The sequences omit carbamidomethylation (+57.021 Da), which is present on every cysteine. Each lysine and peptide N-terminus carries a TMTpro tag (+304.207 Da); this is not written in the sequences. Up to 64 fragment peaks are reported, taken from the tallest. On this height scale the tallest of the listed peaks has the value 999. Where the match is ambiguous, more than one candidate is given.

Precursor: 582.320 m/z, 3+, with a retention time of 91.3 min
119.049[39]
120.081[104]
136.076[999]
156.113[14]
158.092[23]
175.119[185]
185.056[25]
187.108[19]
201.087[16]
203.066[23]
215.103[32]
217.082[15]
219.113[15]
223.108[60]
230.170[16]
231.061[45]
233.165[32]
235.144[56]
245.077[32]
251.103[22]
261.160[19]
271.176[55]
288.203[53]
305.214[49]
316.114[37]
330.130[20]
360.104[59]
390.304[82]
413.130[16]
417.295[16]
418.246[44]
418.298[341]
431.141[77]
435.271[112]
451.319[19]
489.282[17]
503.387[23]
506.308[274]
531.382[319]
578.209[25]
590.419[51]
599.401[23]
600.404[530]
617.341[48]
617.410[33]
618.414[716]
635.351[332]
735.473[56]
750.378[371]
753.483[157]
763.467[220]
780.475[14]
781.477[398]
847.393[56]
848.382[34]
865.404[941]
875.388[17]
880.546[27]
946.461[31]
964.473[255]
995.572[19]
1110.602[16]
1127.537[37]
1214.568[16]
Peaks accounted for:
175.119	y1 +R
288.203	y2 +I
435.271	y3 +F
506.308	y4 +A
635.351	y5 +E
750.378	y6 +D
865.404	y7 +D
964.473	y8 +V
1127.537	y9 +Y
1214.568	y10 +S
418.298	b1 +L
531.382	b2 +L
618.414	b3 +S
781.477	b4 +Y
880.546	b5 +V
995.572	b6 +D
1110.602	b7 +D
158.092	y1-NH3
271.176	y2-NH3
418.246	y3-NH3
489.282	y4-NH3
617.341	y5-H2O
847.393	y7-H2O
848.382	y7-NH3
946.461	y8-H2O
600.404	b3-H2O
763.467	b4-H2O
390.304	a1
503.387	a2
590.419	a3
753.483	a4
187.108	int(VD-CO)
201.087	int(EA)
203.066	int(DD-CO)
215.103	int(VD)
217.082	int(DE-CO)
219.113	int(AF)
223.108	int(SY-CO)
231.061	int(DD)
233.165	int(FI-CO)
245.077	int(DE)
251.103	int(SY)
261.160	int(FI)
316.114	int(DEA)
330.130	int(VDD)
360.104	int(DDE)
431.141	int(DDEA)
120.081	immonium F
136.076	immonium Y
305.214	tag ion
Likeliest peptide: LLSYVDDEAFIR
Assignment confidence: 99%
Modified residues: only the fixed ones
Chemical formula: C74[13C]7H126N16[15N]2O24
Bond coverage: 11 of 11
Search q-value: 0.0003
Neutral mass: 1743.938 Da
Order not shown by the fragments: none

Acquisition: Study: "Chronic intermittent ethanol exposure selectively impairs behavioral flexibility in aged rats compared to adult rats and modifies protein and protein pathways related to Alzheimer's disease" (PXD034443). Organism of origin: Rattus norvegicus. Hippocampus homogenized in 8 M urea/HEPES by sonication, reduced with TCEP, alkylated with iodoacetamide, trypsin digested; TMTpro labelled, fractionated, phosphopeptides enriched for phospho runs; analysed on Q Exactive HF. Sample conditions: material: hippocampus; time: aged (70 weeks old at start); tmt mix: ethanol gavage and water gavage rats; fraction: 2. Digested with trypsin. For these measurements the instrument was Q Exactive HF.